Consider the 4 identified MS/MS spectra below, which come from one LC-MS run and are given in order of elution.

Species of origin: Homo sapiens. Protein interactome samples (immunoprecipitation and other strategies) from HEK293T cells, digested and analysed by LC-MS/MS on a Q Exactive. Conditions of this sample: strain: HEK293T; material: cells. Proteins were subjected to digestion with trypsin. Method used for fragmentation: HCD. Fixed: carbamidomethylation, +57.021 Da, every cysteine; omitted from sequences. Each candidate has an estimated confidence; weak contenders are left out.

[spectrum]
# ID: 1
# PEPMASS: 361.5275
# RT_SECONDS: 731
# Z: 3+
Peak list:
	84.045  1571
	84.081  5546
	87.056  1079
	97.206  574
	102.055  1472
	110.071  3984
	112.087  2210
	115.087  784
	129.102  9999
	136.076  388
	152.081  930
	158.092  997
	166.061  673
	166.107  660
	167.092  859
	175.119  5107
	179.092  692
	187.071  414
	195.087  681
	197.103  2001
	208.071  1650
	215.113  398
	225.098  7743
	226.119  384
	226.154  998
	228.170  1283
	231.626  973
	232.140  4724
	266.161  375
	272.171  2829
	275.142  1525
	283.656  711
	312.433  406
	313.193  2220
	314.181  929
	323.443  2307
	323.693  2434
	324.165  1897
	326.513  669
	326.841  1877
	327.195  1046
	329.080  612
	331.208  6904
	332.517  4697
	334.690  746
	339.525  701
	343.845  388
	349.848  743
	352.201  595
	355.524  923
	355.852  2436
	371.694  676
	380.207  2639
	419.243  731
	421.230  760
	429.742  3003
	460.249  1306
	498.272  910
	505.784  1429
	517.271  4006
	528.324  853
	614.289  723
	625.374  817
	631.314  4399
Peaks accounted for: 84.045 is E-H2O immonium; 84.081 is K-NH3 immonium; 87.056 is N immonium; 102.055 is E immonium; 110.071 is H immonium; 112.087 is R-NH3 immonium; 158.092 is y1-NH3; 166.107 is y3 2+; 175.119 is y1; 187.071 is int. GE; 197.103 is a2; 215.113 is y2-NH3; 225.098 is b2; 228.170 is int. VK; 232.140 is y2; 275.142 is b5-NH3 2+; 283.656 is b5 2+; 314.181 is y3-NH3; 324.165 is b3; 331.208 is y3; 332.517 is y9 3+; 355.524 is parent-H2O 3+; 355.852 is parent-NH3 3+; 371.694 is y7-NH3 2+; 380.207 is y7 2+; 421.230 is y8-NH3 2+; 429.742 is y8 2+; 460.249 is y4; 498.272 is y9 2+; 517.271 is y5; 614.289 is y6-NH3; 631.314 is y6
Candidates: {"SHVKNGEVGR": "99%"}

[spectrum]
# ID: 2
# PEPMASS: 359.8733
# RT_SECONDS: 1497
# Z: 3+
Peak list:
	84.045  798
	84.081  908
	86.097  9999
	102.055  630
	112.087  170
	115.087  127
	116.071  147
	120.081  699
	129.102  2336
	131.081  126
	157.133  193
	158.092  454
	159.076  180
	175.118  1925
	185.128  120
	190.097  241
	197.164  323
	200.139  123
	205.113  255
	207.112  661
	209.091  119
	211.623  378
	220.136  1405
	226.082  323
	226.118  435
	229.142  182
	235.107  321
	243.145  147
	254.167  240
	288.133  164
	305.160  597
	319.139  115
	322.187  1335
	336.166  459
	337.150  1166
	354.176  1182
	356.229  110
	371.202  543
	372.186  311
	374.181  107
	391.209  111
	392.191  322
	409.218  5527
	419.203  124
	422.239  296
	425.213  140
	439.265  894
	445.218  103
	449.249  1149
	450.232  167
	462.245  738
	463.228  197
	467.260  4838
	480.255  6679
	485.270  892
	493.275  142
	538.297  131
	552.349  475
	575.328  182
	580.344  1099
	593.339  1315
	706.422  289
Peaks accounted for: 84.045 is E-H2O immonium; 84.081 is K-NH3 immonium; 86.097 is L/I immonium; 102.055 is a1; 112.087 is R-NH3 immonium; 120.081 is F immonium; 131.081 is int. AS-CO; 157.133 is int. LA-CO; 158.092 is y1-NH3; 159.076 is int. AS; 175.118 is y1; 185.128 is int. LA; 205.113 is y3 2+; 207.112 is int. SF-CO; 226.082 is b2-H2O; 235.107 is int. SF; 243.145 is int. NK; 305.160 is y2-NH3; 322.187 is y2; 354.176 is b3-H2O; 356.229 is int. NKI; 372.186 is b3; 391.209 is y3-H2O; 392.191 is y3-NH3; 409.218 is y3; 462.245 is y4-H2O; 463.228 is y4-NH3; 467.260 is b4-H2O; 480.255 is y4; 485.270 is b4; 575.328 is y5-H2O; 580.344 is b5-H2O; 593.339 is y5; 706.422 is y6
Candidates: {"ENKILASFR": "99%"}

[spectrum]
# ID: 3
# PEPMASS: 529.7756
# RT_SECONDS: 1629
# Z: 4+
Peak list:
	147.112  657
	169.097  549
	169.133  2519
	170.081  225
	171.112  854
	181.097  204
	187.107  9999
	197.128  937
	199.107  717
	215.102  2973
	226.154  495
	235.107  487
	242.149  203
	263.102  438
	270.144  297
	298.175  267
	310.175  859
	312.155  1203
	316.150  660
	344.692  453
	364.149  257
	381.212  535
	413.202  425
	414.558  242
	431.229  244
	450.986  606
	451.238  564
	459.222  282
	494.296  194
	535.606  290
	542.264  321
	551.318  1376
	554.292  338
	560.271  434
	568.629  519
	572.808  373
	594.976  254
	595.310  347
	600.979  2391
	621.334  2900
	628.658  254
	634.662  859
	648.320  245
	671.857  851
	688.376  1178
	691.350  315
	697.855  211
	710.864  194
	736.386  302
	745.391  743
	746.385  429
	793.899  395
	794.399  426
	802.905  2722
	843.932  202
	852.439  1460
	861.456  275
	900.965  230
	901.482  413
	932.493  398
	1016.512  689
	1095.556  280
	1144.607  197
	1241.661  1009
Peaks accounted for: 147.112 is y1; 169.133 is int. PV-CO; 171.112 is int. GL; 181.097 is int. TP-H2O; 187.107 is a2; 197.128 is int. PV; 199.107 is int. TP; 215.102 is b2; 226.154 is int. PK; 235.107 is int. AY; 242.149 is int. GLA; 263.102 is int. DF; 298.175 is int. VTP; 310.175 is y2; 312.155 is int. PVD; 316.150 is b3; 344.692 is y6 2+; 364.149 is int. DFT; 381.212 is y3; 413.202 is b4; 414.558 is y11 3+; 450.986 is y16 4+; 451.238 is y16 4+ isotope; 459.222 is int. PVDF; 494.296 is y4; 535.606 is y14 3+; 551.318 is y5; 554.292 is int. PKDNV; 560.271 is int. PVDFT; 568.629 is y15 3+; 572.808 is y10 2+; 600.979 is y16 3+; 621.334 is y11 2+; 634.662 is y17 3+; 671.857 is y12 2+; 688.376 is y6; 691.350 is int. PKDNVH; 736.386 is y13-H2O 2+; 745.391 is y13 2+; 793.899 is y14-H2O 2+; 794.399 is y14-NH3 2+; 802.905 is y14 2+; 843.932 is y15-NH3 2+; 852.439 is y15 2+; 900.965 is y16 2+; 901.482 is y8; 1016.512 is y9; 1144.607 is y10; 1241.661 is y11
Candidates: {"DVTPVDFTPKDNVHGLAYK": "99%"}

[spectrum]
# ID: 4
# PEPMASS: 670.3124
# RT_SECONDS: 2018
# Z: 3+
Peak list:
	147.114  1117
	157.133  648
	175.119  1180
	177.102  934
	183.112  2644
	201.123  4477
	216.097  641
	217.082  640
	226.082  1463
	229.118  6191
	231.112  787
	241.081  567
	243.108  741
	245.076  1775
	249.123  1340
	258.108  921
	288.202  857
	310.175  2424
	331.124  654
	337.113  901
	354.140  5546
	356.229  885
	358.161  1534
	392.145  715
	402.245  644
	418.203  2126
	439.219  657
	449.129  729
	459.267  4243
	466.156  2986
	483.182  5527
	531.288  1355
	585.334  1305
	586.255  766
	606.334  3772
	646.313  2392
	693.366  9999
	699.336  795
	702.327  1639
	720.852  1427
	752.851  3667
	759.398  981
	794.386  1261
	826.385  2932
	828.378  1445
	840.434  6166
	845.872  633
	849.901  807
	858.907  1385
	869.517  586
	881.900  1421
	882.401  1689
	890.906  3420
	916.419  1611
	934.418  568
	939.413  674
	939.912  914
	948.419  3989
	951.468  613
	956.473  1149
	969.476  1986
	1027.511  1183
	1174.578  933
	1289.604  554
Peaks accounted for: 147.114 is y1; 201.123 is a2; 229.118 is b2; 310.175 is y2; 331.124 is int. TND; 358.161 is b3; 392.145 is int. DEF; 439.219 is y3; 586.255 is y4; 699.336 is y5; 702.327 is y11 2+; 720.852 is y12-CH4SO 2+; 752.851 is y12 2+; 794.386 is y13-CH4SO 2+; 826.385 is y13 2+; 828.378 is y6; 858.907 is y14-CH4SO 2+; 881.900 is y14-H2O 2+; 882.401 is y14-NH3 2+; 890.906 is y14 2+; 916.419 is y15-CH4SO 2+; 939.413 is y15-H2O 2+; 939.912 is y15-NH3 2+; 948.419 is y15 2+; 956.473 is y7; 1027.511 is y8; 1174.578 is y9; 1289.604 is y10
Candidates: {"LDEFTNDFAKELM(ox)EYK": "99%"}